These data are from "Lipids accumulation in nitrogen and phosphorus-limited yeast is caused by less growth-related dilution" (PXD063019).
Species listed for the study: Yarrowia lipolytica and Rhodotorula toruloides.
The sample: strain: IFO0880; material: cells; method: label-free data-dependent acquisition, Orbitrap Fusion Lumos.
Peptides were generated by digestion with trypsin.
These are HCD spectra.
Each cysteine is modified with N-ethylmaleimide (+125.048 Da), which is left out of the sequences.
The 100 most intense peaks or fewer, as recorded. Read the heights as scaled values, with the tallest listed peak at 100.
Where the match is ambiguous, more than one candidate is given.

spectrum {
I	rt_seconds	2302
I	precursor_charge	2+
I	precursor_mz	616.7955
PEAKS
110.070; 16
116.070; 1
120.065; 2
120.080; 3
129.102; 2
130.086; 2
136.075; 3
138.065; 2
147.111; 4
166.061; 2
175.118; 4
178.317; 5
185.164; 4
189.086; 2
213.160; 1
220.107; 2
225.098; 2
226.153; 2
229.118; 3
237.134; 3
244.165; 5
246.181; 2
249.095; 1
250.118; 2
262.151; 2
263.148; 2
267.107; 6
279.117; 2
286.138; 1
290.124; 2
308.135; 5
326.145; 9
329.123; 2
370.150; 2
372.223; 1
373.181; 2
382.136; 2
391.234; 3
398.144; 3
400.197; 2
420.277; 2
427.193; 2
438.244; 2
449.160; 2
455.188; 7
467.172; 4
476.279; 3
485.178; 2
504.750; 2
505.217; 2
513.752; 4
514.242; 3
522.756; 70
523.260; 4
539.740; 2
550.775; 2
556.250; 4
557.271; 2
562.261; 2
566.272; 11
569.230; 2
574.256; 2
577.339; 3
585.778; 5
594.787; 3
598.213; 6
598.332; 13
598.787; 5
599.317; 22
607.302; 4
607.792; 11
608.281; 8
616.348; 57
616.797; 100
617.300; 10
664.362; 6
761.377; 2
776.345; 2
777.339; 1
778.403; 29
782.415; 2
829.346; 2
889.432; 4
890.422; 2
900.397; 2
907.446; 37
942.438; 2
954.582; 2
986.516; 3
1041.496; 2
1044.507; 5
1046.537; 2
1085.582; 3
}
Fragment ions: 175.118 -> y1 +R | 262.151 -> y2 +S | 476.279 -> y4 +TL | 664.362 -> y6 +ST | 778.403 -> y7 +N | 907.446 -> y8 +E | 1044.507 -> y9 +H | 522.756 -> y9^2 | 566.272 -> y10^2 +S | 189.086 -> b2 +TS | 326.145 -> b3 +H | 455.188 -> b4 +E | 569.230 -> b5 +N | 761.377 -> y7-NH3 | 889.432 -> y8-H2O | 890.422 -> y8-NH3 | 513.752 -> y9-H2O^2 | 514.242 -> y9-NH3^2 | 557.271 -> y10-H2O^2 | 308.135 -> b3-H2O | 370.150 -> b7-H2O^2 | 427.193 -> a4 | 607.792 -> p-H2O^2 | 608.281 -> p-NH3^2 | 616.797 -> p^2 | 225.098 -> internal SH | 267.107 -> internal HE | 110.070 -> immonium H | 523.260 -> y9^2 iso1 | 617.300 -> p^2 iso1
Rank 1: TSHENSTTLSR
Confidence in the match: 0.99
Mods: none
Formula: C48H81N17O21
Precursor mass error: -2.3 ppm
Explained intensity: 61%
Order not fixed by the main ion series: S6-T7, T8-L9